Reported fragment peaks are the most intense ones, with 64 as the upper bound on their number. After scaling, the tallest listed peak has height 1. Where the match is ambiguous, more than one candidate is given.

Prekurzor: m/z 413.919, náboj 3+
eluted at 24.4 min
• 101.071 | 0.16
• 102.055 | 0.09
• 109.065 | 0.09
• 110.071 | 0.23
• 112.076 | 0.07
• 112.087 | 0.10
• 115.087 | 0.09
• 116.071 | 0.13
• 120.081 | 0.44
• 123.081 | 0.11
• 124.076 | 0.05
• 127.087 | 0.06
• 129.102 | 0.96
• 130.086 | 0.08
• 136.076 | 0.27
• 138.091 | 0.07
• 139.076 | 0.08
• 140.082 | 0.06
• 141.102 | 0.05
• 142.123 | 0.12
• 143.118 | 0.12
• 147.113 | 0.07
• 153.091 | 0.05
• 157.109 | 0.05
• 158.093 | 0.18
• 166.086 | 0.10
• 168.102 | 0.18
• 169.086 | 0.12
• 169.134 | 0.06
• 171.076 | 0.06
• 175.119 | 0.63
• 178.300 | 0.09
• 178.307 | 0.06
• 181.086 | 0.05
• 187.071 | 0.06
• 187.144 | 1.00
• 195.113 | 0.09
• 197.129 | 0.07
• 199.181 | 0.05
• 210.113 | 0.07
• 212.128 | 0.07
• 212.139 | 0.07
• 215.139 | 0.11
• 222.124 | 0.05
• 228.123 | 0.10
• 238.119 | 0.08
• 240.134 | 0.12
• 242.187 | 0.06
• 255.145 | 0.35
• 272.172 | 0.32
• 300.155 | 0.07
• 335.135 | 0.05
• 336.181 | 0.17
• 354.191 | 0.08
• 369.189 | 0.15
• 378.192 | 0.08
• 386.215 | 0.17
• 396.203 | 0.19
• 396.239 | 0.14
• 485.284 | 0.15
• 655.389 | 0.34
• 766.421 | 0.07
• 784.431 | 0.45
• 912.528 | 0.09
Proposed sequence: TIIKEGLVNPR
Match confidence: almost certain
Mods: none; Elemental formula: C55H98N16O16; Matched intensity: 45%; Cleavages seen: 8 of 10; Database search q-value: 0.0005; Protein: Nidogen (O3P69_001683, A0AAW0V3S5); Protein positions: 1393-1403; Observed mass: 1238.735 Da; Stretches of unproven order: T1-I2, G6-L7
What each peak is: 175.119 [y1 +R], 272.172 [y2 +P], 386.215 [y3 +N], 485.284 [y4 +V], 655.389 [y6 +GL], 784.431 [y7 +E], 912.528 [y8 +K], 215.139 [b2 +TI], 157.109 [y1-H2O], 158.093 [y1-NH3], 255.145 [y2-NH3], 369.189 [y3-NH3], 766.421 [y7-H2O], 197.129 [b2-H2O], 187.144 [a2], 187.071 [internal-EG], 242.187 [internal-IK], 300.155 [internal-EGL], 102.055 [immonium E], 112.087 [immonium R-NH3]

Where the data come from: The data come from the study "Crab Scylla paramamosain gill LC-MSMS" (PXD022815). Sampled organism(s): Scylla paramamosain. Label-free proteomics of mud crab gills to study responses to low (5 ppt) and high (33 ppt) salinity compared with 25 ppt control, after 6 hours and 10 days of exposure. Three individuals per group were sampled. The proteins underwent trypsin digestion. Peptides were fragmented with HCD and the spectra were recorded on Orbitrap Fusion Lumos.